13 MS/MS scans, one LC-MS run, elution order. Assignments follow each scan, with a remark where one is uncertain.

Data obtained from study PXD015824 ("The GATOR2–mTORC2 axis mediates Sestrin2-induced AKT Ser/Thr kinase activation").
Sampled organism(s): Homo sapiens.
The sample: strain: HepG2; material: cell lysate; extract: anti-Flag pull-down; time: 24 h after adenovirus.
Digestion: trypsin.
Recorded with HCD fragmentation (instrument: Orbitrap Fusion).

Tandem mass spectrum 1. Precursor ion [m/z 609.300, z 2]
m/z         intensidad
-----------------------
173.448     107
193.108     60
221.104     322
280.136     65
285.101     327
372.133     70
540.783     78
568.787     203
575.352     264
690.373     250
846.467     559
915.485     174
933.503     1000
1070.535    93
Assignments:
mz,ion
575.35,y5
690.37,y6
846.47,y8
933.50,y9
285.10,b2
372.13,b3
915.49,y9-H2O
221.10,b2-CH4SO
First choice: M(+15.99)HSGVDTSVLR
Chance of being right: 0.80
Competing matches: MH(+15.99)SGVDTSVLR (0.05); another sequence or form (0.15)
Protein: Sestrin-2 (SESN2, P58004)
Location: 380-390

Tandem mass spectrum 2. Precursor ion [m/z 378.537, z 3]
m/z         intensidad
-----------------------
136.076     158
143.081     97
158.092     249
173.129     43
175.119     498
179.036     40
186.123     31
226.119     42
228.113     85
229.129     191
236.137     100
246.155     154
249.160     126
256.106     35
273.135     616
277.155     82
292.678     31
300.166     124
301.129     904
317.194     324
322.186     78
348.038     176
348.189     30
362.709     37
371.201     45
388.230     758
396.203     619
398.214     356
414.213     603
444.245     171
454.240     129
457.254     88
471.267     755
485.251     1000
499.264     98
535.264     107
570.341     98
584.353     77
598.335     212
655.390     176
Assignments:
mz,ion
175.12,y1
246.16,y2
317.19,y3
388.23,y4
535.26,y5
301.13,b2
414.21,b3
485.25,b4
598.34,b5
158.09,y1-NH3
229.13,y2-NH3
300.17,y3-NH3
371.20,y4-NH3
471.27,y5-CH4SO
584.35,y6-CH4SO
655.39,y7-CH4SO
396.20,b3-H2O
273.14,a2
457.25,a4
570.34,a5
143.08,internal-AA
249.16,internal-YI-CO
277.16,internal-YI
348.19,internal-YIA
136.08,immonium Y
First choice: HYIAIM(+15.99)AAAR selected as M+1
Chance of being right: 0.99
Order taken from the database: H1-Y2

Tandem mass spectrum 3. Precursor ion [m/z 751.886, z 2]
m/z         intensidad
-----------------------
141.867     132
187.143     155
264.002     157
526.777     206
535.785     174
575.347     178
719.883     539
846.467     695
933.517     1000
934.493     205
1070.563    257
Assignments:
mz,ion
575.35,y5
846.47,y8
933.52,y9
1070.56,y10
535.79,y10²⁺
526.78,y10-H2O²⁺
187.14,a2
First choice: TIAM(+15.99)HSGVDTSVLR
Chance of being right: 0.90
Protein: Sestrin-2 (SESN2, P58004)
Location: 377-390
Order taken from the database: T1-M4, G7-D9, T10-R14

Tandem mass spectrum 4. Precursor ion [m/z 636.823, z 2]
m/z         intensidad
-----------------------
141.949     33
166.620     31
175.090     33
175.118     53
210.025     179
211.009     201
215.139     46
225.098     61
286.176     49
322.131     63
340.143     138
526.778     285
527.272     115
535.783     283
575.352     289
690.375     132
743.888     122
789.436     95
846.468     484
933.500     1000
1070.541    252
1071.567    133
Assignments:
mz,ion
175.12,y1
575.35,y5
690.38,y6
789.44,y7
846.47,y8
933.50,y9
1070.54,y10
535.78,y10²⁺
340.14,b3
526.78,y10-H2O²⁺
527.27,y10-NH3²⁺
322.13,b3-H2O
175.09,a2
225.10,internal-HS
First choice: AMHSGVDTSVLR
Chance of being right: 0.99
Protein: Sestrin-2 (SESN2, P58004)
Location: 379-390
Order taken from the database: A1-M2, T8-L11

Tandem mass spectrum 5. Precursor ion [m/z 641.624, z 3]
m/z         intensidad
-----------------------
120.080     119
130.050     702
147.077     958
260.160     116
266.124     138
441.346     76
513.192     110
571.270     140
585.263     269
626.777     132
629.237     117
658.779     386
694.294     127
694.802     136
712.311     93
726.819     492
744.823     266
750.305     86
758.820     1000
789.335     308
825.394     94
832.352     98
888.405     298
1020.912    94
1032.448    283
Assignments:
mz,ion
147.08,y1
260.16,y2
266.12,b2
513.19,b4
789.34,b6
888.41,b7
1032.45,b9
585.26,b10²⁺
658.78,b11²⁺
694.29,b12²⁺
758.82,b13²⁺
832.35,b14²⁺
130.05,y1-NH3
750.31,b13-NH3²⁺
120.08,immonium F
694.80,b12²⁺ isotope
First choice: HQC(+57.02)SYLVGSHM(+15.99)AEFLQ
Chance of being right: 0.98
Protein: Sestrin-2 (SESN2, P58004)
Location: 123-138
Order taken from the database: H1-Q2, C3-S4, Y5-L6, G8-S9

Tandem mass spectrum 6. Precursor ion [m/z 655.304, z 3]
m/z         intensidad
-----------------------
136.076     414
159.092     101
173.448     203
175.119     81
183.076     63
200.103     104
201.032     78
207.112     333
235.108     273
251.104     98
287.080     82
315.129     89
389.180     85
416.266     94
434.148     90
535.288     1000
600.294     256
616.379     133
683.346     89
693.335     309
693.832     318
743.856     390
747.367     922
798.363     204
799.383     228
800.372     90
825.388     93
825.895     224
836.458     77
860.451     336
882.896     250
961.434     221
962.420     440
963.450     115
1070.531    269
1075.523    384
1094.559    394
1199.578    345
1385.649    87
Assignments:
mz,ion
175.12,y1
416.27,y3
616.38,y5
836.46,y7
1070.53,y9
1199.58,y10
600.29,y10²⁺
1385.65,y11
693.34,y11²⁺
743.86,y12²⁺
825.39,y13²⁺
882.90,y14²⁺
200.10,b2
315.13,b3
183.08,b2-NH3
136.08,immonium Y
159.09,immonium W
693.83,y11²⁺ isotope
First choice: AQDYTWED(-18.01)HGYSLIQR
Chance of being right: 0.85
Competing matches: another sequence or form (0.15)
Protein: Sestrin-2 (SESN2, P58004)
Location: 339-354
Order taken from the database: A1-Q2, D8-H9, G10-Y11, S12-L13, I14-Q15

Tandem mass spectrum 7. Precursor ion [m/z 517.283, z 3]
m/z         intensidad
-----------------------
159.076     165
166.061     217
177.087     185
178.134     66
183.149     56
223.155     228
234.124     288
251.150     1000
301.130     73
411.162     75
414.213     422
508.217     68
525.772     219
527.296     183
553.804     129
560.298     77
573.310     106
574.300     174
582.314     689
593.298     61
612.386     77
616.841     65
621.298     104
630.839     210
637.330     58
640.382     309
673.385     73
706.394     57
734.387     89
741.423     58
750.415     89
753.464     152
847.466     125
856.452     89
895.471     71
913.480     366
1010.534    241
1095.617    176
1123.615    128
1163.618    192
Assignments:
mz,ion
177.09,y2
251.15,b2
414.21,b3
527.30,b4
640.38,b5
753.46,b6
553.80,b9²⁺
1163.62,b10
582.31,b10²⁺
630.84,b11²⁺
159.08,y2-H2O
573.31,b10-H2O²⁺
223.16,a2
612.39,a5
301.13,internal-HY
411.16,internal-HTDG
First choice: LHYLLLHTDGPLAS
Chance of being right: 0.99
Protein: Sestrin-2 (SESN2, P58004)
Location: 96-109
Order taken from the database: L1-H2, H7-D9, A13-S14

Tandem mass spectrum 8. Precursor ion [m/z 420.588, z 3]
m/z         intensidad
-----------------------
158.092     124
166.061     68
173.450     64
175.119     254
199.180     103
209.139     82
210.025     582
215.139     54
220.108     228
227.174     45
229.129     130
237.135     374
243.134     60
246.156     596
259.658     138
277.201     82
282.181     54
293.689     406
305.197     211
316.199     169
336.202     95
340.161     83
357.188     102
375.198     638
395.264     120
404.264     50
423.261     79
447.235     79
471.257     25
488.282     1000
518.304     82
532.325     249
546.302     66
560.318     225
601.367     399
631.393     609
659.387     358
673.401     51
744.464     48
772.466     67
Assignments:
mz,ion
175.12,y1
246.16,y2
375.20,y3
488.28,y4
601.37,y5
237.14,b2
336.20,b3
546.30,b5
659.39,b6
772.47,b7
158.09,y1-NH3
229.13,y2-NH3
357.19,y3-H2O
471.26,y4-NH3
209.14,a2
518.30,a5
631.39,a6
199.18,internal-LL-CO
215.14,internal-IE-CO
227.17,internal-LL
243.13,internal-IE
423.26,internal-VN(-17.03)LL
447.24,internal-HVN(-17.03)L
First choice: VHVN(-17.03)LLLIEAR
Chance of being right: 0.35
Competing matches: VHVN(-17.03)LLLLEAR (0.35); another sequence or form (0.30)

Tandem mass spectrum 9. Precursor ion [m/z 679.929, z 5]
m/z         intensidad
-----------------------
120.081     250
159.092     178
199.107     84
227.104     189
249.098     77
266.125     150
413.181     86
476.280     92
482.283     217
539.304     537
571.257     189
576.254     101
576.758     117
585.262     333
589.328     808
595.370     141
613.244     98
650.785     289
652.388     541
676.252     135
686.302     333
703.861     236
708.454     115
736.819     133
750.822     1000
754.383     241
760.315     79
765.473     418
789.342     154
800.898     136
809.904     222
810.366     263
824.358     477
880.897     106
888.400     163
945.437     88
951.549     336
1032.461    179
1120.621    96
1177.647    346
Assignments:
mz,ion
482.28,y3
539.30,y4
652.39,y5
765.47,y6
951.55,y7
476.28,y7²⁺
1177.65,y9
589.33,y9²⁺
703.86,y12²⁺
754.38,y13²⁺
266.13,b2
676.25,b5
789.34,b6
888.40,b7
945.44,b8
1032.46,b9
585.26,b10²⁺
650.79,b11²⁺
686.30,b12²⁺
750.82,b13²⁺
824.36,b14²⁺
880.90,b15²⁺
809.90,y14-NH3²⁺
249.10,b2-NH3
576.25,b10-H2O²⁺
199.11,internal-PE-CO
227.10,internal-PE
413.18,internal-PEW
120.08,immonium F
159.09,immonium W
576.76,b10-H2O²⁺ isotope
First choice: HQC(+57.02)SYLVGSHMAEFLQTGGDPEWLLGLH(+57.02)R
Chance of being right: 0.70
Competing matches: another sequence or form (0.30)

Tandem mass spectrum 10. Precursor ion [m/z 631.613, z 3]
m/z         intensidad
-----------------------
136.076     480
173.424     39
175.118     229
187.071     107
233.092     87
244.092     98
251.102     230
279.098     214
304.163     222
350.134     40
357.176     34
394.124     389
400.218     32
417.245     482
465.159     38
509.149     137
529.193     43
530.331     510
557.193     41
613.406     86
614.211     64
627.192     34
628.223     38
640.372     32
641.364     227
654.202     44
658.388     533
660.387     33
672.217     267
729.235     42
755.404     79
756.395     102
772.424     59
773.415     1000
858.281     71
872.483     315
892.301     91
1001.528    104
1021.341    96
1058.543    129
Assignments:
mz,ion
175.12,y1
304.16,y2
417.25,y3
530.33,y4
658.39,y5
773.42,y6
872.48,y7
1001.53,y8
1058.54,y9
279.10,b2
394.12,b3
557.19,b4
672.22,b5
892.30,b7
1021.34,b8
400.22,y3-NH3
640.37,y5-H2O
641.36,y5-NH3
755.40,y6-H2O
756.40,y6-NH3
654.20,b5-H2O
251.10,a2
529.19,a4
187.07,internal-GE
244.09,internal-N(+0.98)Q
350.13,internal-YGE
357.18,internal-N(+0.98)QL
465.16,internal-DYGE
509.15,internal-DDYD
136.08,immonium Y
First choice: YDDYDYGEVN(+0.98)QLLER
Chance of being right: 0.99
Order taken from the database: Y1-D2

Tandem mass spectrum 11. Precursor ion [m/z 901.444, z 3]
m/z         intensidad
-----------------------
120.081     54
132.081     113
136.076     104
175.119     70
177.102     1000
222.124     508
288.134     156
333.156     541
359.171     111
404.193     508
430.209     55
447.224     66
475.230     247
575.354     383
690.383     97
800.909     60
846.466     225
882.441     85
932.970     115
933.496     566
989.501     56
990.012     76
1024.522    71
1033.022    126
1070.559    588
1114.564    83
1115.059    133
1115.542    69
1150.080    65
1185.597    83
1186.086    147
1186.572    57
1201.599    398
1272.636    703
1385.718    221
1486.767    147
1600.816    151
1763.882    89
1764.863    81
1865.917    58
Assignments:
mz,ion
175.12,y1
575.35,y5
690.38,y6
846.47,y8
933.50,y9
1070.56,y10
1201.60,y11
1272.64,y12
1385.72,y13
1486.77,y14
1600.82,y15
800.91,y15²⁺
1763.88,y16
882.44,y16²⁺
932.97,y17²⁺
989.50,y18²⁺
1033.02,y19²⁺
1114.56,y20²⁺
1150.08,y21²⁺
1185.60,y22²⁺
333.16,b2
404.19,b3
475.23,b4
1024.52,y19-NH3²⁺
177.10,a1
120.08,immonium F
136.08,immonium Y
1115.06,y20²⁺ isotope
First choice: (+57.02)-FQAAYSLTYNTIAMHSGVDTSVLR
Chance of being right: 0.70
Competing matches: another sequence or form (0.30)

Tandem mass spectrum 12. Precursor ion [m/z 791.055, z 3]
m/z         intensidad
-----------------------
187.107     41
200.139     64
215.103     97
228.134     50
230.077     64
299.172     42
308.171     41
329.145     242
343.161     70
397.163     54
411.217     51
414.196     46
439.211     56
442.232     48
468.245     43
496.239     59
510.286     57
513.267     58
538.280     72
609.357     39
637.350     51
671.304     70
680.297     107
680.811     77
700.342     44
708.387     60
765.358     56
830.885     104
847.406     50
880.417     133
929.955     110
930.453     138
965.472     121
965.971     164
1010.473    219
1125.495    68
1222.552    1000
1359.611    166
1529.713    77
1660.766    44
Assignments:
mz,ion
700.34,y5
847.41,y6
1010.47,y7
1125.50,y8
1222.55,y9
1359.61,y10
1529.71,y12
765.36,y12²⁺
1660.77,y13
830.89,y13²⁺
880.42,y14²⁺
929.96,y15²⁺
965.47,y16²⁺
215.10,b2
329.15,b3
442.23,b4
513.27,b5
930.45,b17²⁺
671.30,y10-H2O²⁺
496.24,b5-NH3
187.11,a2
200.14,internal-NL-CO
228.13,internal-NL
230.08,internal-DN
299.17,internal-NLA
308.17,internal-GLH
343.16,internal-DNL
414.20,internal-DNLA
439.21,internal-MGLH
965.97,y16²⁺ isotope
First choice: VDNLAVVMGLHPDYFTSFW(+3.99)R
Chance of being right: 0.85
Competing matches: another sequence or form (0.15)
Protein: Sestrin-2 (SESN2, P58004)
Location: 76-95
Order taken from the database: V1-D2, G9-L10, T16-S17, F18-R20

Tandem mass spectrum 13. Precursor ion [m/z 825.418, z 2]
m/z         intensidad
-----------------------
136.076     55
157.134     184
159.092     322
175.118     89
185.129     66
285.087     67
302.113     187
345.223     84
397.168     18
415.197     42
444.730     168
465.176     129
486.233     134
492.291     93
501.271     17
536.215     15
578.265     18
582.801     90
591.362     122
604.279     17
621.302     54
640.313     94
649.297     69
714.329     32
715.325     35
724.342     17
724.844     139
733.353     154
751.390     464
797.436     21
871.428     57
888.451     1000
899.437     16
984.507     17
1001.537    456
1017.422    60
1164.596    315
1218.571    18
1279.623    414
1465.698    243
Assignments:
mz,ion
175.12,y1
345.22,y3
492.29,y4
591.36,y5
751.39,y6
888.45,y7
444.73,y7²⁺
1001.54,y8
501.27,y8²⁺
1164.60,y9
582.80,y9²⁺
1279.62,y10
640.31,y10²⁺
1465.70,y11
733.35,y11²⁺
185.13,b2
486.23,b4
649.30,b5
899.44,b7
871.43,y7-NH3
984.51,y8-NH3
724.84,y11-NH3²⁺
157.13,a2
621.30,a5
302.11,internal-WN(+0.98)
415.20,internal-IWN(+0.98)
465.18,internal-WN(+0.98)Y
136.08,immonium Y
159.09,immonium W
First choice: AIWN(+0.98)YIHC(+57.02)VFGIR
Chance of being right: 0.99
Protein: Sestrin-2 (SESN2, P58004)
Location: 392-404
Order taken from the database: A1-I2, G11-I12